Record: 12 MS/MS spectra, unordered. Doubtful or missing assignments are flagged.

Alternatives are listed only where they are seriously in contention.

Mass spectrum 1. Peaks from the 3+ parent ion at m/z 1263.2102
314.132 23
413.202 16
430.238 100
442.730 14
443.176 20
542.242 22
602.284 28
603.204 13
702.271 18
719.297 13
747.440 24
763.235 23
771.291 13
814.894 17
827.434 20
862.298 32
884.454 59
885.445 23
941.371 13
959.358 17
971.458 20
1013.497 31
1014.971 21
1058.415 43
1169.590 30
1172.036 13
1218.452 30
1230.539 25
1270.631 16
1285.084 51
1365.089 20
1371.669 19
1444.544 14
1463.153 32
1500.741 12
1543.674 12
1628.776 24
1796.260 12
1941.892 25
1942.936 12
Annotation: 430.24 y(4)+; 602.28 y(6)+ +GD; 827.43 y(8)+ +PK; 884.45 y(9)+ +G; 442.73 y(9)++; 1013.50 y(10)+ +E; 1169.59 y(12)+ +GV; 1270.63 y(13)+ +T; 1371.67 y(14)+ +T; 1500.74 y(15)+ +E; 1628.78 y(16)+ +Q; 814.89 y(16)++; 1941.89 y(19)+ +PTD; 971.46 y(19)++; 1014.97 y(20)++ +S; 1172.04 y(23)++ +GQE; 1285.08 y(25)++ +PE; 1365.09 y(26)++ +C(+57.02); 1463.15 y(28)++ +PV; 413.20 b(4)+; 542.24 b(5)+ +E; 702.27 b(6)+ +C(+57.02); 862.30 b(7)+ +C(+57.02); 959.36 b(8)+ +P; 1058.42 b(9)+ +V; 1218.45 b(10)+ +C(+57.02); 1444.54 b(12)+ +PE; 314.13 int(PTD); 443.18 int(PTDE); 603.20 int(PTDEC(+57.02)); 763.24 int(PTDEC(+57.02)C(+57.02))
Putative peptide: VPTDEC(+57.02)C(+57.02)PVC(+57.02)PEGQESPTDQETTGVEGPKGDTGPR with an M+1 precursor
Confidence: fairly confident

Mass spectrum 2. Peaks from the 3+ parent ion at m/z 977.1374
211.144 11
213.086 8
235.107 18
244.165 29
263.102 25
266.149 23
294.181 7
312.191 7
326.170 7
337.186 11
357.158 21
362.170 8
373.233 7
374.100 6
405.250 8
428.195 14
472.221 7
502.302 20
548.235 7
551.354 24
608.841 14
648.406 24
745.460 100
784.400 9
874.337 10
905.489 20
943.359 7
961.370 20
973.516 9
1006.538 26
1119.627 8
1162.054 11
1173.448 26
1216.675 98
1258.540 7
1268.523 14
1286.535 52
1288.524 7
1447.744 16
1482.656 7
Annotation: 244.17 y(2)+ +PK; 551.35 y(5)+ +PPI; 648.41 y(6)+ +P; 745.46 y(7)+ +P; 373.23 y(7)++; 905.49 y(8)+ +C(+57.02); 1006.54 y(9)+ +T; 1119.63 y(10)+ +I; 1216.68 y(11)+ +P; 608.84 y(11)++; 1447.74 y(13)+ +C(+57.02)A; 374.10 b(3)+ +C(+39.99)TE; 874.34 b(7)+; 961.37 b(8)+ +S; 1173.45 b(10)+ +PD; 1286.54 b(11)+ +L; 1482.66 b(13)+ +PV; 943.36 b(8)-H2O+; 1268.52 b(11)-H2O+; 1258.54 a(11)+; 211.14 int(LP); 213.09 int(PD); 294.18 int(PIT-H2O); 312.19 int(PIT); 326.17 int(PDL); 357.16 int(PVC(+57.02)); 405.25 int(PPPI); 428.20 int(PVC(+57.02)A); 472.22 int(PITC(+57.02)); 502.30 int(PPPPI)
Putative peptide: C(+39.99)TEEGKWSPDLPVC(+57.02)APITC(+57.02)PPPPIPK
Confidence: leaning

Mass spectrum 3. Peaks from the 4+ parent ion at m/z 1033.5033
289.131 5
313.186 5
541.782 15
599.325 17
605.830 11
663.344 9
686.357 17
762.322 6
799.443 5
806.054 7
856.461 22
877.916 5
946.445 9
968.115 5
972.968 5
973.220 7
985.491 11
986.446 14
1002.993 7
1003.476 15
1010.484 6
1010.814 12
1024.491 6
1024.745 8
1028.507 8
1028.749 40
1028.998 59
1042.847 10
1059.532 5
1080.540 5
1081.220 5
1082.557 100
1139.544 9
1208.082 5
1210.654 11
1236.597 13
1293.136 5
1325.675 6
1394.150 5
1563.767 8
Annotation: 599.33 y(5)+; 686.36 y(6)+ +S; 799.44 y(7)+ +L; 856.46 y(8)+ +G; 1082.56 y(10)+ +PE; 541.78 y(10)++; 1210.65 y(11)+ +K; 605.83 y(11)++; 1325.68 y(12)+ +D; 663.34 y(12)++; 877.92 y(16)++; 946.45 y(17)++ +H; 1002.99 y(18)++ +I; 1059.53 y(19)++ +I; 1139.54 y(20)++ +C(+57.02); 1208.08 y(21)++ +H; 1236.60 y(22)++ +G; 1293.14 y(23)++ +L; 1563.77 y(28)++; 1042.85 y(28)+++; 1080.54 y(29)+++ +L; 313.19 b(3)+ +QIA; 1003.48 b(8)+; 986.45 b(8)-NH3+; 1394.15 b(24)-NH3++; 1028.51 prec-H2O++++; 1028.75 prec-NH3++++; 289.13 int(C(+57.02)K); 1029.00 prec-NH3++++ isotope
Putative peptide: QIAEC(+57.02)C(+57.02)KLPTTLELGHC(+57.02)IIHAENDDKPEGLSPNVNR with an M+2 precursor
Confidence: confident

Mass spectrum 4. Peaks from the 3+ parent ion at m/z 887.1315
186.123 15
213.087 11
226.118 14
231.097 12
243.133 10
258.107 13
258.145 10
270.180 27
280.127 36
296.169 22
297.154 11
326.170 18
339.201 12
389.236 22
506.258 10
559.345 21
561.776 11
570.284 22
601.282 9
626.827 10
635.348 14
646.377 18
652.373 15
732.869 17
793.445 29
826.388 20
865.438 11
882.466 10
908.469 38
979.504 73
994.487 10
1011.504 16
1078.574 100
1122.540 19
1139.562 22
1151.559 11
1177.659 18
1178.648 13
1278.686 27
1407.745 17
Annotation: 389.24 y(3)+ +LEK; 559.35 y(5)+ +GL; 646.38 y(6)+ +S; 793.45 y(7)+ +F; 908.47 y(8)+ +D; 979.50 y(9)+ +A; 1078.57 y(10)+ +V; 1177.66 y(11)+ +V; 1278.69 y(12)+ +T; 1407.75 y(13)+ +E; 652.37 b(5)+; 882.47 b(7)+ +TE; 1011.50 b(8)+ +E; 506.26 b(8)++; 1139.56 b(9)+ +Q; 570.28 b(9)++; 626.83 b(10)++ +L; 258.15 y(2)-H2O+; 296.17 b(2)-H2O+; 297.15 b(2)-NH3+; 635.35 b(5)-NH3+; 865.44 b(7)-NH3+; 994.49 b(8)-NH3+; 1122.54 b(9)-NH3+; 561.78 b(9)-NH3++; 732.87 b(12)-H2O++; 213.09 int(TE-H2O); 226.12 int(PQ); 231.10 int(TE); 243.13 int(LE); 258.11 int(EQ); 270.18 int(VVA); 339.20 int(PQI)
Putative peptide: QK(+57.02)PQITEEQLETVVADFSGLLEK
Confidence: doubtful
Runners-up: (+57.02)-QKPQITEEQLETVVADFSGLLEK (doubtful)

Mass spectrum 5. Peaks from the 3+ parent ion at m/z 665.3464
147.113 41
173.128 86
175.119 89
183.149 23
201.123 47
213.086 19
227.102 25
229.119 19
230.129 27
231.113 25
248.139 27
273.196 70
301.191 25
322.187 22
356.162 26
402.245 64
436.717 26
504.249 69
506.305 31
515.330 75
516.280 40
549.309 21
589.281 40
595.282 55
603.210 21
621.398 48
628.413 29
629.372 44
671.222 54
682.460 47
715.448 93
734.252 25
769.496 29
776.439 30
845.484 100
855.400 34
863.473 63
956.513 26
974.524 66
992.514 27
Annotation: 175.12 y(1)+ +R; 682.46 y(6)+; 769.50 y(7)+ +S; 671.22 b(5)+
Putative peptide: C(+39.99)DHFQPISTGVSPLALIR
Confidence: doubtful

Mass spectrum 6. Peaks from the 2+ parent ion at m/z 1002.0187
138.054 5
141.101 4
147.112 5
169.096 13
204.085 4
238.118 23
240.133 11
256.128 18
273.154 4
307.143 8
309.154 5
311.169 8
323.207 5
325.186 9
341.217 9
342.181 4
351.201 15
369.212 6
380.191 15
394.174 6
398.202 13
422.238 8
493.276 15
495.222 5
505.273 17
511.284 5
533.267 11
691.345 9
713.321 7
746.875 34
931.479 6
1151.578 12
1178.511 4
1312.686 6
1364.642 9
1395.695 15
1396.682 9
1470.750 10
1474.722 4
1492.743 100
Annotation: 147.11 y(1)+ +K; 307.14 y(2)+ +C(+57.02); 394.17 y(3)+ +S; 495.22 y(4)+ +T; 691.35 y(6)+ +PV; 1151.58 y(10)+; 1395.70 y(12)+ +PF; 1492.74 y(13)+ +P; 746.88 y(13)++; 240.13 b(3)+ +AAP; 311.17 b(4)+ +A; 398.20 b(5)+ +S; 511.28 b(6)+ +I; 1312.69 b(13)+; 1474.72 y(13)-H2O+; 380.19 b(5)-H2O+; 493.28 b(6)-H2O+; 141.10 int(AP-CO); 169.10 int(AP); 238.12 int(PAS-H2O); 256.13 int(PAS); 342.18 int(PPF); 369.21 int(PASI)
Putative peptide: AAPASIPPFPVLEPVTSC(+57.02)K + a sodium ion in place of a proton (+21.982 Da) (site open)
Confidence: fairly confident

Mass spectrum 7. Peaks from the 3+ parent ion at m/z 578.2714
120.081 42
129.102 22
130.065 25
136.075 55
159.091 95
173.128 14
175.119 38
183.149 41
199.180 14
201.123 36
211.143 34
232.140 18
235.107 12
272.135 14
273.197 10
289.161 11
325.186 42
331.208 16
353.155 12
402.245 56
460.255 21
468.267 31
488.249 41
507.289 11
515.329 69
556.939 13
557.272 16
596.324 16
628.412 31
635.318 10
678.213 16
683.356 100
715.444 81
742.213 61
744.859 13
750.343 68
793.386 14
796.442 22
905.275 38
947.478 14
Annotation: 175.12 y(1)+ +R; 289.16 y(2)+ +N; 402.25 y(3)+ +L; 515.33 y(4)+ +I; 628.41 y(5)+ +L; 715.44 y(6)+ +S; 744.86 y(12)++; 793.39 y(13)++ +P; 742.21 b(6)+; 905.28 b(7)+ +Y; 272.14 y(2)-NH3+; 678.21 b(6)-CH4SO+; 556.94 prec-CH4SO+++; 136.08 imm Y; 557.27 prec-CH4SO+++ isotope
Putative peptide: M(+15.99)PC(+57.02)AEDYLSLILNR and a sodium ion in place of a proton (+21.982 Da), position not fixed by the fragments
Confidence: fairly confident
Runners-up: MP(+15.99)C(+57.02)AEDYLSLILNR and a sodium ion in place of a proton (+21.982 Da), position not fixed by the fragments (doubtful)

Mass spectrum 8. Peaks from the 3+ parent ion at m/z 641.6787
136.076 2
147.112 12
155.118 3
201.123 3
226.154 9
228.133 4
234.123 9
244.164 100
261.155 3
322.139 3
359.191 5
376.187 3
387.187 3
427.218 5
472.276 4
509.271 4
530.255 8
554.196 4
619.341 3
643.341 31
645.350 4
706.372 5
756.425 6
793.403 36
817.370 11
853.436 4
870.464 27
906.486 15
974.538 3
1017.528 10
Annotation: 147.11 y(1)+ +K; 244.16 y(2)+ +P; 359.19 y(3)+ +D; 472.28 y(4)+ +I; 619.34 y(5)+ +F; 706.37 y(6)+ +S; 793.40 y(7)+ +S; 906.49 y(8)+ +L; 530.26 b(5)+; 643.34 b(6)+ +L; 756.43 b(7)+ +L; 870.46 b(8)+ +N; 1017.53 b(9)+ +F; 509.27 b(9)++; 226.15 y(2)-H2O+; 853.44 b(8)-NH3+; 427.22 b(8)-NH3++; 201.12 int(LS); 228.13 int(LN); 322.14 int(SSF); 376.19 int(FID); 387.19 int(GTDL)
Putative peptide: (+57.02)-KAGTDLLNFLSSFIDPK
Confidence: tentative
Runners-up: K(+57.02)AGTDLLNFLSSFIDPK (doubtful); KAGTD(+57.02)LLNFLSSFIDPK (doubtful)

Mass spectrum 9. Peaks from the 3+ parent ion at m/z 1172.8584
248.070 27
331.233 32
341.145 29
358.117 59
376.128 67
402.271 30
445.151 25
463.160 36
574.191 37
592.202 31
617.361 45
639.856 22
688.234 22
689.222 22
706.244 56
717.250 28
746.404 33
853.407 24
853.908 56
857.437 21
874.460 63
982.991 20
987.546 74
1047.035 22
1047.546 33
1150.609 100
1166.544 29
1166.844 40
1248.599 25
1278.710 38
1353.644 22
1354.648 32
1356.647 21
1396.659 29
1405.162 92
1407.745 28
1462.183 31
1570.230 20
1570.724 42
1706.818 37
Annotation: 331.23 y(3)+ +LAK; 402.27 y(4)+ +A; 617.36 y(6)+ +SQ; 746.40 y(7)+ +E; 874.46 y(8)+ +Q; 987.55 y(9)+ +I; 1150.61 y(10)+ +Y; 1278.71 y(11)+ +K; 639.86 y(11)++; 1407.75 y(12)+ +E; 982.99 y(17)++; 1047.04 y(18)++ +K; 1248.60 y(21)++ +C(+57.02)QD; 1356.65 y(23)++ +SE; 1405.16 y(24)++ +P; 1462.18 y(25)++ +N; 1570.23 y(27)++ +SE; 248.07 b(2)+ +C(+57.02)S; 376.13 b(3)+ +Q; 463.16 b(4)+ +S; 592.20 b(5)+ +E; 706.24 b(6)+ +N; 857.44 y(8)-NH3+; 1396.66 y(24)-NH3++; 358.12 b(3)-H2O+; 445.15 b(4)-H2O+; 574.19 b(5)-H2O+; 688.23 b(6)-H2O+; 689.22 b(6)-NH3+; 341.15 int(ENP); 717.25 int(PSEC(+57.02)QD); 1570.72 y(27)++ isotope
Putative peptide: C(+57.02)SQSENPSEC(+57.02)QDKGEEELEKYIQESQALAK with an M+2 precursor
Confidence: confident

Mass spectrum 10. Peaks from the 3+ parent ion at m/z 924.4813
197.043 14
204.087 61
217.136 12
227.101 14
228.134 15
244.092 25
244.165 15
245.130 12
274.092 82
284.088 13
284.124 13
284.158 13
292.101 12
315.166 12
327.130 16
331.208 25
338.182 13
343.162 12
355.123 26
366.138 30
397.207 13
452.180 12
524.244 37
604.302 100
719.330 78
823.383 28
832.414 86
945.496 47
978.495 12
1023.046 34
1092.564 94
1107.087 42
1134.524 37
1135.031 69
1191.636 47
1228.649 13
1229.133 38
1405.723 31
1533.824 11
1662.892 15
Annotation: 331.21 y(3)+ +GVR; 604.30 y(6)+ +GSE; 719.33 y(7)+ +D; 832.41 y(8)+ +I; 945.50 y(9)+ +L; 1092.56 y(10)+ +F; 1191.64 y(11)+ +V; 1405.72 y(13)+ +DV; 1533.82 y(14)+ +K; 1023.05 y(19)++; 1107.09 y(21)++ +PA; 315.17 b(3)+ +SVQ; 823.38 b(9)+; 228.13 int(VQ); 244.09 int(QN(+0.98)); 284.16 int(PVS); 343.16 int(VQN(+0.98))
Putative peptide: SVQN(+0.98)GAPAPVSVEKDVVFLIDGSEGVR with an M+1 precursor
Confidence: fairly confident

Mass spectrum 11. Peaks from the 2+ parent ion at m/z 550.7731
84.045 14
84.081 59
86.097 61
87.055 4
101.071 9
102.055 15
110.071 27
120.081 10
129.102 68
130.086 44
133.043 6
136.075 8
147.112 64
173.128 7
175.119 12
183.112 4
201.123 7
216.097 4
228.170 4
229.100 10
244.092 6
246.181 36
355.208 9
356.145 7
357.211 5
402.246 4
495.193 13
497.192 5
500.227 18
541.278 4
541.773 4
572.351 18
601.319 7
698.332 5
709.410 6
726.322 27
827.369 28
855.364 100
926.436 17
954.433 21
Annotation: 147.11 y(1)+ +K; 246.18 y(2)+ +V; 601.32 y(5)+ +PEE; 500.23 b(4)+; 726.32 b(6)+ +PE; 855.36 b(7)+ +E; 954.43 b(8)+ +V; 129.10 y(1)-H2O+; 130.09 y(1)-NH3+; 228.17 y(2)-H2O+; 357.21 y(3)-H2O+; 229.10 a(2)+; 698.33 a(6)+; 827.37 a(7)+; 926.44 a(8)+; 541.77 prec-H2O++; 173.13 int(LS-CO); 183.11 int(LS-H2O); 201.12 int(LS); 356.15 int(PEE); 84.05 imm E-H2O; 84.08 imm K-NH3; 86.10 imm L/I; 102.06 imm E
Putative peptide: C(+39.99)LSRPEEVK
Confidence: leaning

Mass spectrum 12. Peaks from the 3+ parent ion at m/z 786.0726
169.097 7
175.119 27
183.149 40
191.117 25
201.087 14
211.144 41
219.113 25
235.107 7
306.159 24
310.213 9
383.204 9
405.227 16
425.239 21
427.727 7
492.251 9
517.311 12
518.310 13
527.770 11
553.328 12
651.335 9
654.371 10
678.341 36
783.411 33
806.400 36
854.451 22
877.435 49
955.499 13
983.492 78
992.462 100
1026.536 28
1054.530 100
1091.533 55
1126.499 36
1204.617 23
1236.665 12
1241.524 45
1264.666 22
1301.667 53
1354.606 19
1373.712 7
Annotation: 175.12 y(1)+ +R; 306.16 y(2)+ +M; 405.23 y(3)+ +V; 518.31 y(4)+ +L; 678.34 y(5)+ +C(+57.02); 806.40 y(6)+ +Q; 877.44 y(7)+ +A; 992.46 y(8)+ +D; 1091.53 y(9)+ +V; 1204.62 y(10)+ +L; 1301.67 y(11)+ +P; 651.34 y(11)++; 553.33 b(4)+; 654.37 b(5)+ +T; 783.41 b(6)+ +E; 854.45 b(7)+ +A; 427.73 b(7)++; 983.49 b(8)+ +E; 492.25 b(8)++; 1054.53 b(9)+ +A; 527.77 b(9)++; 1264.67 b(11)+ +PL; 383.20 b(6)-H2O++; 955.50 a(8)+; 1026.54 a(9)+; 1236.67 a(11)+; 169.10 int(AP); 183.15 int(LP-CO); 201.09 int(EA); 211.14 int(LP); 310.21 int(PLV); 425.24 int(PLVD)
Putative peptide: RLPWTEAEAPLVDAQC(+57.02)LVMR with an M+1 precursor
Confidence: confident

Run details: Peptides were generated by digestion with trypsin.